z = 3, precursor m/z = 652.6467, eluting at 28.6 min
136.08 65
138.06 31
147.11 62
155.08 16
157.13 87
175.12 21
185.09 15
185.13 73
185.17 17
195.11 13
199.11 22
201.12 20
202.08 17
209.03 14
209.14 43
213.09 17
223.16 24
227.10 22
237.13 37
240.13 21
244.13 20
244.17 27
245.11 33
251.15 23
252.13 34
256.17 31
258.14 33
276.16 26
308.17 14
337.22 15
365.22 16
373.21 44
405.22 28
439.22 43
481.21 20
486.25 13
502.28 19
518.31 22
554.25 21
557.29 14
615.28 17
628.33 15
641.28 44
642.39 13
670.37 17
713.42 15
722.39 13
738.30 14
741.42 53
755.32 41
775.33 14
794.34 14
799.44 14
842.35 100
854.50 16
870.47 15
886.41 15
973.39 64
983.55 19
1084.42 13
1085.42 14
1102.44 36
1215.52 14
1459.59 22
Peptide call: IAAIKDEIEMSNSDYEK, probability 0.99
PTMs: none
Monoisotopic mass: 1954.9194 Da
Intensity explained: 56%
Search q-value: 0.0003
Fragment assignments:
ion	m/z
imm. Y	136.08
y(1)	147.11
a(2)	157.13
b(2)	185.13
internal-SN	202.08
internal-KD	244.13
b(3)	256.17
y(2)-H2O	258.14
y(2)	276.16
y(3)	439.22
y(4)	554.25
y(5)	641.28
a(7)	713.42
y(6)-NH3	738.30
b(7)	741.42
y(6)	755.32
y(13) 2+	794.34
y(7)	842.35
b(8)	854.50
y(15) 2+	886.41
y(8)	973.39
b(9)	983.55
y(9)-H2O	1084.42
y(9)-H2O isotope	1085.42
y(9)	1102.44
y(10)	1215.52
y(12)	1459.59

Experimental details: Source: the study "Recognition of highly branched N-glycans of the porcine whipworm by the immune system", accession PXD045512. Taxon: Trichuris suis. Protein cleavage by trypsin. What were the spectra measured on? Q Exactive.